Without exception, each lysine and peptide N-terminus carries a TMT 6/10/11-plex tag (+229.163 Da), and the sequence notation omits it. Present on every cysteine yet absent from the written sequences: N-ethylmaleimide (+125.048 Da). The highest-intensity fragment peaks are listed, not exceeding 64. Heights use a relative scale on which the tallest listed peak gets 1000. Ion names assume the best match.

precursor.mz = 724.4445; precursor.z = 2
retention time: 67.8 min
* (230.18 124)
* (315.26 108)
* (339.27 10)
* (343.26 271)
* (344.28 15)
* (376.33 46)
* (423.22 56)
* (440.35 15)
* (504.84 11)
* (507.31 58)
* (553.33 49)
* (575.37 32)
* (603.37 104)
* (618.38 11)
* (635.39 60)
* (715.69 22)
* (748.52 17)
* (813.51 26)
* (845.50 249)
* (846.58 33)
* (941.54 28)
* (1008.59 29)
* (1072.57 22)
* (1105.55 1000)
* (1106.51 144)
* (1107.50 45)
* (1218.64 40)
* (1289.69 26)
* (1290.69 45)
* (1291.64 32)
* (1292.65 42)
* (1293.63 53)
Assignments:
- a1, 315.26
- b1, 343.26
- y1, 376.33
- b2, 440.35
- y2, 507.31
- y7++, 553.33
- a3, 575.37
- b3, 603.37
- y3-NH3, 618.38
- y3, 635.39
- b5, 813.51
- y5, 845.50
- y5 iso1, 846.58
- b6, 941.54
- y6, 1008.59
- b7, 1072.57
- y7, 1105.55
- y7 iso1, 1106.51
Likeliest peptide: LPYPLQMK
Confidence in the match: 0.99
Close rivals: n/a
Modifications: only the fixed ones | Elemental formula: C63[13C]8H116N12[15N]2O15S | Precursor error: +4.8 ppm | Explained intensity: 81% | Backbone bonds with an ion: 6 of 7 | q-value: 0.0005 | Taxon: Mus musculus | Measured neutral mass: 1446.874 Da

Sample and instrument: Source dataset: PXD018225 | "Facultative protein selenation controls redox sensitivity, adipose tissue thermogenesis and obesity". Source species: Mus musculus. Tissue homogenized with TCEP and iodoacetamide or NEM alkylation, LysC/trypsin digestion, C18 SPE; nanoLC C18 180 min gradient, data-dependent MS/MS on Orbitrap (Fusion/Velos), some experiments with TMT SPS-MS3 quantitation. Proteolytic enzyme: trypsin. The instrument in this experiment was LTQ Orbitrap Velos; ions were fragmented by CID. Fragment m/z values are accurate only to about 0.5.